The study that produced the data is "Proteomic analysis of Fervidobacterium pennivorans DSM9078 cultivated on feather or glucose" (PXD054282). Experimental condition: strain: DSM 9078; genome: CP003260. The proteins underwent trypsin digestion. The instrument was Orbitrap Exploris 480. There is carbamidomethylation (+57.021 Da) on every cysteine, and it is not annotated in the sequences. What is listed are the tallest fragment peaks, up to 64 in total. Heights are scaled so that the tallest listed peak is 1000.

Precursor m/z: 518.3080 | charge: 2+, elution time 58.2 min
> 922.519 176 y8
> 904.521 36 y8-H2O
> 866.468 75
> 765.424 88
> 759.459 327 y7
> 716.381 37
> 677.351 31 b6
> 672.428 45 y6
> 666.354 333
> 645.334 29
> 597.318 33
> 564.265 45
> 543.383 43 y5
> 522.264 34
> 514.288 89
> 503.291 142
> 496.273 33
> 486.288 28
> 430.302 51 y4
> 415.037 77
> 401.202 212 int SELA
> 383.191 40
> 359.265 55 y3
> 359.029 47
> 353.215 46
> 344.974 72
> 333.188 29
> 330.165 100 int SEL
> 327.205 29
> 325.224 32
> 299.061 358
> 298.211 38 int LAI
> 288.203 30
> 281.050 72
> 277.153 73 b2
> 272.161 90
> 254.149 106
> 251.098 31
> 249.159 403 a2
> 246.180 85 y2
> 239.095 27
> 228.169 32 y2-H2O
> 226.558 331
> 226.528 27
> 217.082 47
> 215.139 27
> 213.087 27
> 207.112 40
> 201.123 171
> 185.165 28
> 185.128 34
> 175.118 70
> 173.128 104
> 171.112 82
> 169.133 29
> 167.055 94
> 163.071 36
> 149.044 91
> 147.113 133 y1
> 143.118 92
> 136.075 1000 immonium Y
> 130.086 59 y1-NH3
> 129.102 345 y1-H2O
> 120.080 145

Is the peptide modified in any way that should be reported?
The answer is no.

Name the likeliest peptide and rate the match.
{"IYSELAIVK": 0.99}
Likely co-fragmented peptide: GLTVYGITGR (2+), giving 171.112 b2 | 175.118 y1 | 272.161 b3 | 333.188 y3 | 503.291 y5 | 666.354 y6 | 765.424 y7 | 866.468 y8